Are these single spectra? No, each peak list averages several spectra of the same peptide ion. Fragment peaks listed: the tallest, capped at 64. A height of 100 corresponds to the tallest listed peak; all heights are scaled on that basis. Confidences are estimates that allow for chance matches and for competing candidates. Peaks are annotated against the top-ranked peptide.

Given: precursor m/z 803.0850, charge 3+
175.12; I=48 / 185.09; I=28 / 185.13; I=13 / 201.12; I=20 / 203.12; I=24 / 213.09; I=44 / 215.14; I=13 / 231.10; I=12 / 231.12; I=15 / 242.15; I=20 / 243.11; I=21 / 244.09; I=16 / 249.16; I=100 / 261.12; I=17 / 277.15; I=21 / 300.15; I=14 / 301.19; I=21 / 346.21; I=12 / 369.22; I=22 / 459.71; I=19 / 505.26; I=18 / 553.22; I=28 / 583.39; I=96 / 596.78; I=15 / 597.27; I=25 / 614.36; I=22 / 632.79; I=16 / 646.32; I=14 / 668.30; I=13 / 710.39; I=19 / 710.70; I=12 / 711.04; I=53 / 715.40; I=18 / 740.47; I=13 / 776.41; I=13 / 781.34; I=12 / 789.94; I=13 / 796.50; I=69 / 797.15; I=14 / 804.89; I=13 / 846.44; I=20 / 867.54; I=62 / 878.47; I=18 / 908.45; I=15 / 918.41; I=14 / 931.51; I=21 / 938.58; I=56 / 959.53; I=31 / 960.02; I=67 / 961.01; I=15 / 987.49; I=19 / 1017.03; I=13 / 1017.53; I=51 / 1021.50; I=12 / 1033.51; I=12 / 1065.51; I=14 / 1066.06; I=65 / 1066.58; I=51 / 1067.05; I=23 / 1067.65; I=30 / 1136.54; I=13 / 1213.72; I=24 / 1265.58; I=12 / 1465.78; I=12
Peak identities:
175.12  y1
583.39  y5
796.50  y8
867.54  y9
938.58  y10
1213.72  y12
1465.78  y14
789.94  y15++
931.51  y18++
960.02  y19++
1017.53  y20++
1066.06  y21++
711.04  y21+++
277.15  b2
249.16  a2
346.21  a3
185.09  PN(deam)-CO internal
213.09  PN(deam) internal
261.12  YP internal
300.15  ADI internal
553.22  PN(deam)GPAD internal
1066.58  y21++ M+1
Ranked matches: {"LYPN(deam)GPADIN(deam)HFQAAGGVPVLVR": "99%"}
Chemical formula: C110H167N29O32 | Monoisotopic mass: 2406.2332 Da | Intensity explained: 57% | Bonds covered: 12 of 22 | From protein: Phosphogluconate dehydratase (edd, P0ADF6) | Location: 336-358 | Protein's organism: Escherichia coli

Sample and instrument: In terms of species, the sample is from Escherichia coli. Spectra were acquired by HCD fragmentation.